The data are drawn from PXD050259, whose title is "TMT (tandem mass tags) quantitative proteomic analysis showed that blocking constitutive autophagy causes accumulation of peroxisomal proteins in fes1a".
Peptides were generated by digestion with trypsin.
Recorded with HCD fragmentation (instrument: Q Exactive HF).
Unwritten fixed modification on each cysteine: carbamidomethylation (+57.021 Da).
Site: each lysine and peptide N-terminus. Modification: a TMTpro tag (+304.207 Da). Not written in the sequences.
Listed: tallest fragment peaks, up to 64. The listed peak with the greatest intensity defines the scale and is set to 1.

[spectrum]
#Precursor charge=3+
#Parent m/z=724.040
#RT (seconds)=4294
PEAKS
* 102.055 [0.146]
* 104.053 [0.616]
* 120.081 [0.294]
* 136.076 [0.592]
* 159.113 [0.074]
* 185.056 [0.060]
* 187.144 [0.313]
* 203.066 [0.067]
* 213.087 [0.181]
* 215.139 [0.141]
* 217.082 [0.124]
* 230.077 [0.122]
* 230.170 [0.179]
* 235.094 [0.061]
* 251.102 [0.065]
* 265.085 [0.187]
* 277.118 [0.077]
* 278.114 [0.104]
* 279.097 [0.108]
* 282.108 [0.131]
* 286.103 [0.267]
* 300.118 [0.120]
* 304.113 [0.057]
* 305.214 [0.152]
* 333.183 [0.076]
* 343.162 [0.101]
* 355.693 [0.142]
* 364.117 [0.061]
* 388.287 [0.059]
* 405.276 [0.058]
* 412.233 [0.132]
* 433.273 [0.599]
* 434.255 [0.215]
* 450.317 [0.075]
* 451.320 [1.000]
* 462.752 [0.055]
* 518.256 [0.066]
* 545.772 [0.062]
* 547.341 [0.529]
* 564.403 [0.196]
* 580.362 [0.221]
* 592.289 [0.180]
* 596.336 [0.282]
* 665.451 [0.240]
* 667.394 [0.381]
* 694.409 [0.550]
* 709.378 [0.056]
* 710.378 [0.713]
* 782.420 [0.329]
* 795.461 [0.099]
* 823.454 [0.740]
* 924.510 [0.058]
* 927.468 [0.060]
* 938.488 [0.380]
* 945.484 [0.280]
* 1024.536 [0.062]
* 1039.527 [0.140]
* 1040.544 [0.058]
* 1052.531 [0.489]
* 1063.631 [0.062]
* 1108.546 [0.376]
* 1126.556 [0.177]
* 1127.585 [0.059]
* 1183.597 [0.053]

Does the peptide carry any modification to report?
No, none to report.

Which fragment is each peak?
{"y1": 451.320, "y2": 580.362, "y3": 667.394, "y4": 782.420, "y5": 945.484, "b1": 434.255, "b2": 547.341, "b3": 694.409, "b4": 823.454, "b6": 1039.527, "b7": 1126.556, "y5-H2O": 927.468, "b7-H2O": 1108.546, "a4": 795.461, "int(DS-H2O)": 185.056, "int(DS)": 203.066, "int(TD)": 217.082, "int(YD-CO)": 251.102, "int(FE)": 277.118, "int(YD)": 279.097, "int(TDS-H2O)": 286.103, "int(TDS)": 304.113, "immonium E": 102.055, "immonium F": 120.081, "immonium Y": 136.076, "intact tag": 305.214}

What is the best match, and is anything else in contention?
ELFETDSVYDSEK [0.99]

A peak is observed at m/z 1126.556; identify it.
m/z 1126.556 is due to b7, that is, the first 7 residues (ELFETDS), charge 1+.